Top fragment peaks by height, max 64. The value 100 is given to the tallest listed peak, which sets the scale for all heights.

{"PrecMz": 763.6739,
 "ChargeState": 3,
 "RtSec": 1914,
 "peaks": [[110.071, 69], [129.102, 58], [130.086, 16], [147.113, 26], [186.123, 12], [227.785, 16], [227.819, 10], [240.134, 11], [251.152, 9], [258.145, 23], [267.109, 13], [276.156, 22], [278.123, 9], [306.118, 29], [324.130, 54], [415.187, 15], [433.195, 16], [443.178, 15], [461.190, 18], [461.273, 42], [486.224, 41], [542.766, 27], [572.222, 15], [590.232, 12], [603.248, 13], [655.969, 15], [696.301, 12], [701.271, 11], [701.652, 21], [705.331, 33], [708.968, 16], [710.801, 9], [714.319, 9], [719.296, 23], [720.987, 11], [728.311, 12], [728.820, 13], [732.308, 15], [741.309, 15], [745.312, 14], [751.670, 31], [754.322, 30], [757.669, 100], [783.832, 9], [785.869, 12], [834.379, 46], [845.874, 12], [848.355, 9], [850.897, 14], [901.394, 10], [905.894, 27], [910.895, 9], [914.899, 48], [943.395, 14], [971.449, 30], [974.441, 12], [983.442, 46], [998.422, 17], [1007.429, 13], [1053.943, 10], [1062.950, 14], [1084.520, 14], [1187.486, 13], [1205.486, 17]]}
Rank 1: EGHHEEGGKEDLHEEDGKEK (high)
Elemental formula: C93H141N29O39
Precursor error: +2.5 ppm
Cleavages seen: 13 of 19
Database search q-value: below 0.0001
Residues the ladder does not order: E1-G2, G7-D11, E15-D16
Peak labels: 110.071: immonium H | 129.102: y1-H2O | 130.086: y1-NH3 | 147.113: y1 | 186.123: int. GK | 251.152: int. LH | 258.145: y2-H2O | 267.109: int. HE | 276.156: y2 | 306.118: b3-H2O | 324.130: b3 | 433.195: a4 | 443.178: b4-H2O | 461.190: b4 | 461.273: y4 | 486.224: y8++ | 542.766: y9++ | 572.222: b5-H2O | 590.232: b5 | 603.248: b11++ | 701.271: b6-H2O | 701.652: y18+++ | 705.331: y6 | 728.311: b13++ | 757.669: precursor-H2O+++ | 783.832: b14-H2O++ | 785.869: y14++ | 834.379: y7 | 848.355: b15-H2O++ | 905.894: y16-H2O++ | 914.899: y16++ | 943.395: b17++ | 971.449: y8 | 974.441: y17-H2O++ | 983.442: y17++ | 998.422: b18-H2O++ | 1007.429: b18++ | 1062.950: b19-H2O++ | 1084.520: y9 | 1187.486: b11-H2O | 1205.486: b11

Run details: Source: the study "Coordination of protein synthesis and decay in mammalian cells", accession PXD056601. Biological source: Mus musculus. The peptides come from proteins digested with trypsin. Measured on Orbitrap Exploris 480 (HCD).